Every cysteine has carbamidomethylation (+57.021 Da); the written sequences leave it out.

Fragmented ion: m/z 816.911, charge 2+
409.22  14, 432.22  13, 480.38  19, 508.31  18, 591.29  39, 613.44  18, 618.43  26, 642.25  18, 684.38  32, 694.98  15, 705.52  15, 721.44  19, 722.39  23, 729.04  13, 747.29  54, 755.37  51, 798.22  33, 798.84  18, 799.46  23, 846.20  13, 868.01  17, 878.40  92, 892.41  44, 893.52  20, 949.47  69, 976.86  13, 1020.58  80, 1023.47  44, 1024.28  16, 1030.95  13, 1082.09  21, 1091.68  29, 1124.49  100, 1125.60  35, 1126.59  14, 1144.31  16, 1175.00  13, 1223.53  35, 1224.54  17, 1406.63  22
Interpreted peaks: 432.22 is y4+ | 618.43 is y6+ +EG | 747.29 is y7+ +E | 878.40 is y8+ +M | 949.47 is y9+ +A | 1020.58 is y10+ +A | 1091.68 is y11+ +A | 1406.63 is y14+ +SDL | 613.44 is b6+ | 684.38 is b7+ +A | 755.37 is b8+ +A | 694.98 is y14-H2O++
Leading candidate: LLSDLAAAMEEGDVAK - 0.99
PTMs: none | Elemental formula: C69H117N17O26S | Calculated monoisotopic mass: 1631.8076 Da | Bond coverage: 8 of 15 | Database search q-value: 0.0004 | Protein match: Alpha-soluble NSF attachment protein (Os08g0282400, A3BRI5) | Location: 234-249 | Taxon: Oryza sativa | Order not shown by the fragments: S3-L5, E11-G12, D13-K16

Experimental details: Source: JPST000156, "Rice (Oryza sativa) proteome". The sample was sourced from Oryza sativa. Conditions of this sample: material: undifferentiated cultured cells; extract: tryptic digest. enzyme=trypsin. Mass spectrometer: LTQ Orbitrap. Fragment tolerance: 0.5 m/z.